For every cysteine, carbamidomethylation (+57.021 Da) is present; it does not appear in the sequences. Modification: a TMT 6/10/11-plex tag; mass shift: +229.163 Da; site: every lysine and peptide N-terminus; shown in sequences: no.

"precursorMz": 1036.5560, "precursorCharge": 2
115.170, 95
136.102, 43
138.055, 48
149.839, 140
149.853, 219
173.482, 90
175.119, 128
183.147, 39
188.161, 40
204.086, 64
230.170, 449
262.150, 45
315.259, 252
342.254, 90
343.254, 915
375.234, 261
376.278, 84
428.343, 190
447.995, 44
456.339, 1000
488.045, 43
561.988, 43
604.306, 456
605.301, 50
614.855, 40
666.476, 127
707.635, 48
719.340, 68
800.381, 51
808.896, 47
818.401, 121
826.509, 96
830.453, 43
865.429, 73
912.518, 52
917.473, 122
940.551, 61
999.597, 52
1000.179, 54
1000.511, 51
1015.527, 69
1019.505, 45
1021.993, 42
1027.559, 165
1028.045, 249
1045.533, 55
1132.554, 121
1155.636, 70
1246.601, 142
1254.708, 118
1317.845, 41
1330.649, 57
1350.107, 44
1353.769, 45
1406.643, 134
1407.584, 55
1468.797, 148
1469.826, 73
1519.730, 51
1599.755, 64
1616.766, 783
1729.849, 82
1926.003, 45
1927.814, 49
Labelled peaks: 175.12: y1; 262.15: y2; 375.23: y3; 604.31: y5; 719.34: y6; 818.40: y7; 917.47: y8; 1045.53: y9; 1132.55: y10; 1246.60: y11; 1406.64: y12; 1519.73: y13; 1616.77: y14; 808.90: y14++; 1729.85: y15; 865.43: y15++; 343.25: b1; 456.34: b2; 666.48: b4; 826.51: b5; 940.55: b6; 1155.64: b8; 1254.71: b9; 1353.77: b10; 1468.80: b11; 800.38: y7-H2O; 1599.76: y14-NH3; 315.26: a1; 428.34: a2; 1027.56: prec-H2O++; 1028.05: prec-NH3++; 230.17: cleaved tag
Likeliest peptide: LLPLCNSQVVDNDLSR
Confidence in the match: 99%
PTMs: only the fixed ones; Calculated mass: 2071.0935 Da; Mass error: +1.9 ppm; Share of listed intensity explained: 77%; Cleavages seen: 14 of 15; Precursor neutral mass: 2071.097 Da; Order taken from the database: N12-D13

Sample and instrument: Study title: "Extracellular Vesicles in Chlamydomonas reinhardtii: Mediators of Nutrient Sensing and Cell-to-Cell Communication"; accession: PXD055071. Species of origin: Chlamydomonas reinhardtii. Sample conditions: material: extracellular vesicles from culture medium. Digestion of the proteins employed trypsin. The fragmentation method was HCD, and the measurements were made on Orbitrap Fusion.